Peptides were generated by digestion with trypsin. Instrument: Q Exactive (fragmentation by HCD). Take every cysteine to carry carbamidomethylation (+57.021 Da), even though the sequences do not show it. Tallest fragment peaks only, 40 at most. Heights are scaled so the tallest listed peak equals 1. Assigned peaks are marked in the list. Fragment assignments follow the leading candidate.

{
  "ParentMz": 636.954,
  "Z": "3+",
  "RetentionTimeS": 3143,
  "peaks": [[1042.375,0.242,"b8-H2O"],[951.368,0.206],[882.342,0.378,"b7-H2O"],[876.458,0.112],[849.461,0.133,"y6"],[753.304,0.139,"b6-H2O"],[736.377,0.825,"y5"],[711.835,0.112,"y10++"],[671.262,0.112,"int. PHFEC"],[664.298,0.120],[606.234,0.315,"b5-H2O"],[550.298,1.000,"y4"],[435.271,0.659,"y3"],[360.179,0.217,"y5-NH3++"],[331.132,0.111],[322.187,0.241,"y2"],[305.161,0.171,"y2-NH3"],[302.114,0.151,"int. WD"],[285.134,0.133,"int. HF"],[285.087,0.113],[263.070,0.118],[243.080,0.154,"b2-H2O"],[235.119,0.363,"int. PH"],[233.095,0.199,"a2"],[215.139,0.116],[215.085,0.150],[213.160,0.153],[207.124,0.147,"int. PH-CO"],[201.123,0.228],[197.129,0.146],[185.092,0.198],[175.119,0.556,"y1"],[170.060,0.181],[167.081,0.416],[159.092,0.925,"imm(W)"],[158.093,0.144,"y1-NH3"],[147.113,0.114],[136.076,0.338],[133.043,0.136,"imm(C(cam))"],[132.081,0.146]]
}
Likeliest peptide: EMEPHFECLWDLFR
Probability correct: 99%
Matched intensity: 72%; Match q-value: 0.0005; Residues the ladder does not order: E1-P4, H5-C8